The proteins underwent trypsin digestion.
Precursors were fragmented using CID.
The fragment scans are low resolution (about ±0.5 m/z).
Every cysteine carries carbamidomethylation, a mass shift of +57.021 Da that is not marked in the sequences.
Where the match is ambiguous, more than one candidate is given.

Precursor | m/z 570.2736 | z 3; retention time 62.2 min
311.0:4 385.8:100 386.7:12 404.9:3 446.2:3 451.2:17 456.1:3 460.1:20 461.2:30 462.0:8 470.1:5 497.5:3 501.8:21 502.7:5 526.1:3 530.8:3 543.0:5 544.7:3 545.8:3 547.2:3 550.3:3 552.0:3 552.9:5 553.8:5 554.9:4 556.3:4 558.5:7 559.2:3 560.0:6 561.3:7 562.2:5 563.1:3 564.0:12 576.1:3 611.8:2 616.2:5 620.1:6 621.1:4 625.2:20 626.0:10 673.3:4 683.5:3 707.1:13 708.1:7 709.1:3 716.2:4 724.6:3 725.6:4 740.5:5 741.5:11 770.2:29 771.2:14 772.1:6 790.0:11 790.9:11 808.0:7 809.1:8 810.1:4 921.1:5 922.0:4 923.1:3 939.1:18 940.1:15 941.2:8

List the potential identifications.
LFEDAMTMPGGVGEVR (0.99)

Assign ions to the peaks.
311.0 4 n/a
385.8 100 y8²⁺
386.7 12 n/a
404.9 3 n/a
446.2 3 n/a
451.2 17 y9²⁺
456.1 3 n/a
460.1 20 y4
461.2 30 b8-H2O²⁺
462.0 8 n/a
470.1 5 n/a
497.5 3 n/a
501.8 21 y10²⁺
502.7 5 n/a
526.1 3 n/a
530.8 3 n/a
543.0 5 n/a
544.7 3 n/a
545.8 3 n/a
547.2 3 n/a
550.3 3 n/a
552.0 3 n/a
552.9 5 n/a
553.8 5 n/a
554.9 4 n/a
556.3 4 n/a
558.5 7 n/a
559.2 3 y5
560.0 6 n/a
561.3 7 n/a
562.2 5 n/a
563.1 3 n/a
564.0 12 n/a
576.1 3 b5
611.8 2 n/a
616.2 5 n/a
620.1 6 n/a
621.1 4 n/a
625.2 20 b12²⁺
626.0 10 n/a
673.3 4 y7
683.5 3 n/a
707.1 13 b6
708.1 7 b6 iso1
709.1 3 n/a
716.2 4 n/a
724.6 3 y14²⁺
725.6 4 n/a
740.5 5 n/a
741.5 11 n/a
770.2 29 y8
771.2 14 y8 iso1
772.1 6 n/a
790.0 11 b7-H2O
790.9 11 n/a
808.0 7 b7
809.1 8 n/a
810.1 4 n/a
921.1 5 n/a
922.0 4 n/a
923.1 3 n/a
939.1 18 b8
940.1 15 n/a
941.2 8 n/a

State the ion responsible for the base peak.
m/z 385.8 represents y8²⁺, namely the last 8 residues (PGGVGEVR), charge 2+.

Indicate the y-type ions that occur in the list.
y4, y5, y7, y8, y9, y10 and y14.

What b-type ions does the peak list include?
b5, b6, b7, b8 and b12.